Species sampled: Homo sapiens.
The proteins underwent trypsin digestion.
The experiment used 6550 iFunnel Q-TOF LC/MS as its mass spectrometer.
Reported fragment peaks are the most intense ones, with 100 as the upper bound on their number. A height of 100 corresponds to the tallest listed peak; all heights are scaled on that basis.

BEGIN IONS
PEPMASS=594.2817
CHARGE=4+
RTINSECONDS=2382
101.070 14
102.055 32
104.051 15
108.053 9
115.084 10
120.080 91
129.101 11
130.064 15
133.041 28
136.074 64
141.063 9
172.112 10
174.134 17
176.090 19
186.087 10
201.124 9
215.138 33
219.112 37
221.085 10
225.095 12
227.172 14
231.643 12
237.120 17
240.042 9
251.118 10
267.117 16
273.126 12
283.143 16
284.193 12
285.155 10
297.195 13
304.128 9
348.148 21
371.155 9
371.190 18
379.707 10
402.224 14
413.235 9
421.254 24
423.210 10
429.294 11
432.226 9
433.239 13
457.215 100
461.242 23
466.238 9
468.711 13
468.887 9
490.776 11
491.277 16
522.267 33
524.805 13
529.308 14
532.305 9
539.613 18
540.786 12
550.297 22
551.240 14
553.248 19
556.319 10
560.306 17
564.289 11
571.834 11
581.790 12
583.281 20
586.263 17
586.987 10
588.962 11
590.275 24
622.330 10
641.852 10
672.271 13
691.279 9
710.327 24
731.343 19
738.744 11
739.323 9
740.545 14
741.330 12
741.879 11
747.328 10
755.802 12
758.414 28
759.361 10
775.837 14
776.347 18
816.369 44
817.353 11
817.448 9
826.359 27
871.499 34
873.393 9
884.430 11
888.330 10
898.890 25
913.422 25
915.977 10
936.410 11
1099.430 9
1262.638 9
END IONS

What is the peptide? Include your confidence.
FAELVYTGFWHSPEC[Carbamidomethyl]EFVR
Match confidence: 99%
Other candidates: none

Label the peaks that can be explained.
immonium E: 102.055
immonium F: 120.080
immonium C(cam): 133.041
immonium Y: 136.074
b2: 219.112
b3: 348.148
AELV internal: 413.235
y3: 421.254
a4: 433.239
b4: 461.242
y7++: 468.711
a5: 532.305
y4: 550.297
y13+++: 551.240
b5: 560.306
y5: 710.327
y11++: 747.328
b13-H2O++: 759.361
y12++: 775.837
y13-H2O++: 817.353
y13++: 826.359
y14-H2O++: 898.890
y7: 936.410

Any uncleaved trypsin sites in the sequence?
The peptide contains none.

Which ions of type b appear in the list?
b2, b3, b4 and b5.